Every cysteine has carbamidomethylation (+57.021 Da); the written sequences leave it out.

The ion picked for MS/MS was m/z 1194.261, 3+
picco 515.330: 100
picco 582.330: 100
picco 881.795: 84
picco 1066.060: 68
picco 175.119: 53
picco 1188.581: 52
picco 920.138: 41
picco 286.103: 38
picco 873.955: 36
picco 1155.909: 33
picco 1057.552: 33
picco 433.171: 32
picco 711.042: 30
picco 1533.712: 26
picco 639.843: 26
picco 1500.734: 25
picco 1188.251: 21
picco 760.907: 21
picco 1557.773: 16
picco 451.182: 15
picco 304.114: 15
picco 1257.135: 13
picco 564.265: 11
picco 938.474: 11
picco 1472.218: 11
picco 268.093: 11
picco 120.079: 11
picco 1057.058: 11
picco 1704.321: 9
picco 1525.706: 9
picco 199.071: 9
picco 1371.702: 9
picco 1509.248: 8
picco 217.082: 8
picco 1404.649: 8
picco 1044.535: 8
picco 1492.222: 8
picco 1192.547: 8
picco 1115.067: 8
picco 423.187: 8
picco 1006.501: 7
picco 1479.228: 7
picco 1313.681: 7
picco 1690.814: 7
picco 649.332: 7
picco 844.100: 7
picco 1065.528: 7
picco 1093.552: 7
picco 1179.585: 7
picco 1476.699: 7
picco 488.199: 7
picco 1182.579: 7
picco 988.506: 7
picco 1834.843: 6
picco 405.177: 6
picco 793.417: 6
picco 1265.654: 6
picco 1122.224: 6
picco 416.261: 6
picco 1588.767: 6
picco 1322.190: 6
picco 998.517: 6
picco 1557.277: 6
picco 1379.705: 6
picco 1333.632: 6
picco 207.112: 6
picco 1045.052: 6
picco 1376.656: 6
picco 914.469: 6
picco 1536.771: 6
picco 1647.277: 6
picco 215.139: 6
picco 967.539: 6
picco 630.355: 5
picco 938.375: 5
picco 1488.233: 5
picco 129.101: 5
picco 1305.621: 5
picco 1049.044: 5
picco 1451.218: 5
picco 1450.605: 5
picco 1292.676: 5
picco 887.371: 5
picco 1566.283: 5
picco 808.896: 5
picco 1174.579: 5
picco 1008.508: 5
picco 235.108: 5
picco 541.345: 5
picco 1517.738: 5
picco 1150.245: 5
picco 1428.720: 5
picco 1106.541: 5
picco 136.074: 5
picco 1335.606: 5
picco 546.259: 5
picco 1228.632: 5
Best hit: DTSFLGSDDIGNIDVREPELEDLTRYDVGAIR
Certainty: 0.99
Lower-ranked matches: none
Modified residues: none; Monoisotopic mass: 3579.7329 Da; Explained intensity: 68%; Backbone bonds with an ion: 21 of 31; Taxon: Homo sapiens
Peak identities:
y1 175.119
y4 416.261
y5 515.330
y6 630.355
y7 793.417
y10(2+) 582.330
y11(2+) 639.843
y13(2+) 760.907
y15(2+) 873.955
y16(2+) 938.474
y18(2+) 1066.060
y22(2+) 1265.654
y23(2+) 1322.190
y24(2+) 1379.705
y27(2+) 1509.248
y30(3+) 1122.224
y31(3+) 1155.909
b2 217.082
b3 304.114
b4 451.182
b5 564.265
b9 938.375
b13 1335.606
b17 1834.843
b27(2+) 1533.712
b30(2+) 1647.277
y18-18(2+) 1057.058
y18-17(2+) 1057.552
y19-17(2+) 1115.067
y21-17(2+) 1228.632
y22-17(2+) 1257.135
y23-17(2+) 1313.681
y26-17(2+) 1472.218
y27-17(2+) 1500.734
y28-17(2+) 1557.277
b2-18 199.071
b3-18 286.103
b4-18 433.171
b5-18 546.259
a4 423.187
precursor-18(3+) 1188.251
precursor-17(3+) 1188.581
internal SF-28 207.112
internal LT 215.139
internal SF 235.108
imm(F) 120.079
imm(Y) 136.074
y28-17(2+)+i 1557.773

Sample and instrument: The sample was prepared from Homo sapiens. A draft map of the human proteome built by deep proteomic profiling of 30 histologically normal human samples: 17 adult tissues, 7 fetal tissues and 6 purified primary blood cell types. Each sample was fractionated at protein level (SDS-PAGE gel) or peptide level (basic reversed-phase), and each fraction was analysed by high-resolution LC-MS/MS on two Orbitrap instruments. Digest: trypsin. Fragmentation used: HCD.